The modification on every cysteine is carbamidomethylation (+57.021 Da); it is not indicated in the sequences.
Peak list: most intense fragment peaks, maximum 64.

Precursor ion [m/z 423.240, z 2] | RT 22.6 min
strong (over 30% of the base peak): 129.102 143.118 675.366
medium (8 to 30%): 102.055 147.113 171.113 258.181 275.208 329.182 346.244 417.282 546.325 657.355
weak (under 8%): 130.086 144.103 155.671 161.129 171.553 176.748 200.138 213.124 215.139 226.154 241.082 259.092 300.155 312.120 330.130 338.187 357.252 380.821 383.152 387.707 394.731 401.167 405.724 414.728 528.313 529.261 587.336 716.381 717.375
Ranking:
* GLEEAAKK (near certain, 99%)
Share of listed intensity explained: 91%; Order not shown by the fragments: none
Ions assigned: 102.055 -> Imm-E, 129.102 -> y1-H2O, 130.086 -> y1-NH3, 143.118 -> a2, 147.113 -> y1, 171.113 -> b2, 200.138 -> int. AK, 241.082 -> int. EE-H2O, 258.181 -> y2-NH3, 259.092 -> int. EE, 275.208 -> y2, 300.155 -> b3, 312.120 -> int. EEA-H2O, 329.182 -> y6-H2O++, 330.130 -> int. EEA, 338.187 -> y6++, 346.244 -> y3, 394.731 -> y7++, 401.167 -> int. EEAA, 414.728 -> parent-NH3++, 417.282 -> y4, 528.313 -> y5-H2O, 546.325 -> y5, 657.355 -> y6-H2O, 675.366 -> y6

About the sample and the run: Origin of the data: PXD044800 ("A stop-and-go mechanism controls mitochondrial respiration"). The biological material was derived from Saccharomyces cerevisiae. The study asks how assembly of respiratory complex IV and ATP synthase (complex V) is coordinated in yeast mitochondria, identifying the protein Mra1 as a brake on complex IV assembly. Mitochondria from wild-type and knockout yeast were analysed by complexome profiling (blue-native gel slices) and by differential label-free proteomics of triplicate mitochondrial preparations. Mitochondria solubilised in digitonin for blue-native PAGE slices, or in Laemmli buffer for SDS-PAGE sections; in-gel tryptic digestion; nano-LC C18 reversed phase; Orbitrap Exploris 480, positive mode, data-dependent HCD MS/MS, label-free. Recorded for this sample: material: mitochondria. Proteolysis: trypsin. For these measurements the instrument was Orbitrap Exploris 480.